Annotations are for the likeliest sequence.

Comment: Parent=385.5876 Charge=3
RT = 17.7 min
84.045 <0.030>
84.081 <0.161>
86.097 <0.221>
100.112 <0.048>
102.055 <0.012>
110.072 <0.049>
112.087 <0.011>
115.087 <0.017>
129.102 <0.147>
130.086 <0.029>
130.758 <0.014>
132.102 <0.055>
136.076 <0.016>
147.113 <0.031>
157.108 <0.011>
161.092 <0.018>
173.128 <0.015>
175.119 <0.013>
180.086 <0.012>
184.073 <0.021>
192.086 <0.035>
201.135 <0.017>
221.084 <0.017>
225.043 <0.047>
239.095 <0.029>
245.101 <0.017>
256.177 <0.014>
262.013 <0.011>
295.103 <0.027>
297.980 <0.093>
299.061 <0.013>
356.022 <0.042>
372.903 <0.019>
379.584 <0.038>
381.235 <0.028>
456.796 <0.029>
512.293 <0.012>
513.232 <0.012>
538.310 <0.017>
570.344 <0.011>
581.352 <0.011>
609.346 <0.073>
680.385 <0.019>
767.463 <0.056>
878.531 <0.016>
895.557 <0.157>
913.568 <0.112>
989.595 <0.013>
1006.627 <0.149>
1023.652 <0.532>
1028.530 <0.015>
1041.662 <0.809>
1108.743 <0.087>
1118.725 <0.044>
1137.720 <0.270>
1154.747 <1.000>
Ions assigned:
ion	m/z
y1 +L	132.102
b2 +RV	256.177
b4 +QQ	512.293
b6 +VR	767.463
b7 +K	895.557
b8 +K	1023.652
b7-NH3	878.531
b8-NH3	1006.627
precursor-H2O+++	379.584
precursor	1154.747
Imm-Q-NH3	84.045
Imm-K-NH3	84.081
Imm-L/I	86.097
Imm-R-NH3	112.087
ID: RVQQVRKKL
How sure: 98%
Other contenders: none in contention
Formula: C50H95N19O12
Matched intensity: 51%
From protein: Methyl-CpG-binding domain protein 2 (MBD2, Q9UBB5)
Residues: 375-383
Order taken from the database: R1-V2, V5-R6

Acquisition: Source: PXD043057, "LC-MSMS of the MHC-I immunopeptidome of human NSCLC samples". The biological material was derived from Homo sapiens. Experimental condition: material: lung tumor tissue; clinical group: non-small cell lung carcinoma; extract: MHC class I immunoprecipitation (W6/32), eluted peptides. Proteolytic digestion was not part of the sample preparation. Acquired on orbitrap.